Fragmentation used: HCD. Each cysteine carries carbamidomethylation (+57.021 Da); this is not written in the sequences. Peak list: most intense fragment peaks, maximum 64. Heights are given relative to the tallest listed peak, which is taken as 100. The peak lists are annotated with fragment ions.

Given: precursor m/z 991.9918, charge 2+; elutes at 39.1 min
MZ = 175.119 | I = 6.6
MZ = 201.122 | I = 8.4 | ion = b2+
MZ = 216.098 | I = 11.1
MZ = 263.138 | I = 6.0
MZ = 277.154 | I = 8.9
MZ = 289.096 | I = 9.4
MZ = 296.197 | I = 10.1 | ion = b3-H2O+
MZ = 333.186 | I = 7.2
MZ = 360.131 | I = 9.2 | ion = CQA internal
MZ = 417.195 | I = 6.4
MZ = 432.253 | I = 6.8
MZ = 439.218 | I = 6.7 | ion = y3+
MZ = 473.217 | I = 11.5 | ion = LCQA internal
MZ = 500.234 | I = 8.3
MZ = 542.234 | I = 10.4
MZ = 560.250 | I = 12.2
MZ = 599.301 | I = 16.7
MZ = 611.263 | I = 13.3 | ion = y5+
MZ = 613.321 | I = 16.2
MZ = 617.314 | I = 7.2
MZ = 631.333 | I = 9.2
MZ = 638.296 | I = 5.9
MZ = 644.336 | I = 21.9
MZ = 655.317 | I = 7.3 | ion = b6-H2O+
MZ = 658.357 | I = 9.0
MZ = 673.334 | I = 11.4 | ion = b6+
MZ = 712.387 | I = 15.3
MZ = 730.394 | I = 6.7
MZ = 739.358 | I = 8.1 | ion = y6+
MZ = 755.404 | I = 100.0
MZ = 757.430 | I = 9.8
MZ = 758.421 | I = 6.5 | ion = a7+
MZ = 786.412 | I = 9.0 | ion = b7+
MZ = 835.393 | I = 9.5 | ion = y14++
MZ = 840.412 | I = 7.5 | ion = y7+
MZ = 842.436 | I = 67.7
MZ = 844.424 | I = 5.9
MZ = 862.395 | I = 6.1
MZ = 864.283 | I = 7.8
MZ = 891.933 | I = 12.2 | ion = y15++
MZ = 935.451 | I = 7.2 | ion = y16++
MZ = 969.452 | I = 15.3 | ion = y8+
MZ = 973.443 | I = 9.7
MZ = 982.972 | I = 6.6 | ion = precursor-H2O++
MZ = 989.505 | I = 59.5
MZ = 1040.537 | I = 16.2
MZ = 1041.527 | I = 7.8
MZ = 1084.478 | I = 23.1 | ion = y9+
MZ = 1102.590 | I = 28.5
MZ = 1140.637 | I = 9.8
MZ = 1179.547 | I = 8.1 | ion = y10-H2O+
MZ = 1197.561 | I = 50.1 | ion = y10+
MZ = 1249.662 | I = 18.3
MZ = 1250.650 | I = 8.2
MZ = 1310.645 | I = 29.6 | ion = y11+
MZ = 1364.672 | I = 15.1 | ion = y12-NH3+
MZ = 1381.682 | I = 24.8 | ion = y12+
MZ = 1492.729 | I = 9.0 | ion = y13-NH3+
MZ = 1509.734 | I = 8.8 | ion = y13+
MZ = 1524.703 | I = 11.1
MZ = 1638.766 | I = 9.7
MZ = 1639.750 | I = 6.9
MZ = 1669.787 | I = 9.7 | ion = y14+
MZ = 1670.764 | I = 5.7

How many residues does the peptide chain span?
17 residues long.

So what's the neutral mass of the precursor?
It is 1981.969 Da, since (m/z − 1.00728) × 2 gives that value.

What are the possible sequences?
ISLCQAILDETKGDYEK, confident, 99%
Apparently also in the isolation window: NTENCDFLFSPPEVTGR (2+, m/z 991.95): y1+ 175.119, b2+ 216.098, y3+ 333.186, y4+ 432.253, y7+ 755.404, y8+ 842.436, y9+ 989.505, y10+ 1102.590, y11+ 1249.662, y13+ 1524.703